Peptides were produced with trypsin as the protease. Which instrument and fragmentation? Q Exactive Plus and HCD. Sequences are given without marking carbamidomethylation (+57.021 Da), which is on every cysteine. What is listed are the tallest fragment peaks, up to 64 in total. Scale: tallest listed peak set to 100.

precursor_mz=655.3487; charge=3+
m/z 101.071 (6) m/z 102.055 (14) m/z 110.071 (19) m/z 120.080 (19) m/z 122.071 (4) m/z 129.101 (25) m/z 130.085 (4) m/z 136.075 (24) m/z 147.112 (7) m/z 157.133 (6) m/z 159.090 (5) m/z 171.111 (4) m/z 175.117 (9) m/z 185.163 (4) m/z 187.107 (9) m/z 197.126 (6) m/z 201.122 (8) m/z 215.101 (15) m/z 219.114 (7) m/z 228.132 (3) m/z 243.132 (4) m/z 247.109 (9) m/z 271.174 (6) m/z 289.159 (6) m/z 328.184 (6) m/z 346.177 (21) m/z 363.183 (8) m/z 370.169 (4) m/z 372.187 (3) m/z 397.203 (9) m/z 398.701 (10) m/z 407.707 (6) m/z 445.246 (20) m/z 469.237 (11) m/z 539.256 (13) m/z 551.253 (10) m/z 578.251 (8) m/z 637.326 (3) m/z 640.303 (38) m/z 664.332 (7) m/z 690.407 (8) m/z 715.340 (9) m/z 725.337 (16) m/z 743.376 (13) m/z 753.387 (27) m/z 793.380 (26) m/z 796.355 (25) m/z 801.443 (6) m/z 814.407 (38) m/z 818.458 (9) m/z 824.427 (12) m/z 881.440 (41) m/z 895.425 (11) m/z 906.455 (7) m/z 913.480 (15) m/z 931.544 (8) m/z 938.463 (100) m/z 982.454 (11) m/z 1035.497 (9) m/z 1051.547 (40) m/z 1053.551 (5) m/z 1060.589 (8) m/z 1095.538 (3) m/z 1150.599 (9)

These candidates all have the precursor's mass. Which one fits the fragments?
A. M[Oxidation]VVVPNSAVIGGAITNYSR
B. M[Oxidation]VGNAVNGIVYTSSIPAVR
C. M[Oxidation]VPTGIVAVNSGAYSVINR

It's A: M[Oxidation]VVVPNSAVIGGAITNYSR.

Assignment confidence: secure
Ion assignments:
136.075,Y immonium
171.111,int AV
175.117,y1
197.126,int VP
219.114,a2
228.132,int IGG
247.109,b2
346.177,b3
370.169,int PNSA
372.187,int NSAV
445.246,b4
469.237,int PNSAV
539.256,y4
640.303,y5
743.376,b7
753.387,y6
814.407,b8
824.427,y7
881.440,y8
913.480,b9
938.463,y9
1051.547,y10
1150.599,y11